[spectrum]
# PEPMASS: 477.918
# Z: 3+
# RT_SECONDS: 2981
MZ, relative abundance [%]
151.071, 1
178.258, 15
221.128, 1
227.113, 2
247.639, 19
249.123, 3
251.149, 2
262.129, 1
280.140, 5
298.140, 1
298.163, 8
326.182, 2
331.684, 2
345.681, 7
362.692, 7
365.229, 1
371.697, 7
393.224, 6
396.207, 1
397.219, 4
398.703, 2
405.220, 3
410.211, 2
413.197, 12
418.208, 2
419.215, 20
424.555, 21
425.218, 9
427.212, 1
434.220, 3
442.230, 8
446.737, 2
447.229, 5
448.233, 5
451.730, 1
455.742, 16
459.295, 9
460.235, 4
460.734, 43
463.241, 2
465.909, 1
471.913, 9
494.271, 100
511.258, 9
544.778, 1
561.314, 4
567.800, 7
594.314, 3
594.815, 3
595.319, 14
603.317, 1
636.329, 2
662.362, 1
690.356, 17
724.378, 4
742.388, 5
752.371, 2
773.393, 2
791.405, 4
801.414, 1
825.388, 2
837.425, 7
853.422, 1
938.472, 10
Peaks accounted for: y_3 = 397.219, y_4 = 494.271, y_4 2+ = 247.639, y_6 = 742.388, y_6 2+ = 371.697, b_6 = 690.356, b_6 2+ = 345.681, b_7 = 791.405, b_7 2+ = 396.207, b_8 = 938.472, y_6-H2O = 724.378, y_6-H2O 2+ = 362.692, b_7-H2O = 773.393, b_8-H2O 2+ = 460.734, a_6 = 662.362, precursor-H2O 3+ = 471.913, int TF-CO = 221.128, int TF = 249.123
Top hit: HNIEPVTFPHQI
Est. probability: 90%
Bonds covered: 4 of 11 | From protein: Transcription initiation factor TFIID subunit 3 (TAF3, Q5VWG9) | Species: Homo sapiens | Observed mass: 1430.732 Da | Residues whose order the peaks leave open: H1-V6, H10-I12
Probable second peptide in the scan: AAHLPAEFTPAVHA, 3+, precursor 477.92. Ions: y_2 = 227.113, b_3 = 280.140, y_3 = 326.182, b_4 = 393.224, b_6 = 561.314, y_6 = 595.319, b_8 = 837.425

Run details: The sample comes from Homo sapiens. Data were acquired on peptides that had not been treated with a protease. The instrument in this experiment was Orbitrap Fusion Lumos; ions were fragmented by CID.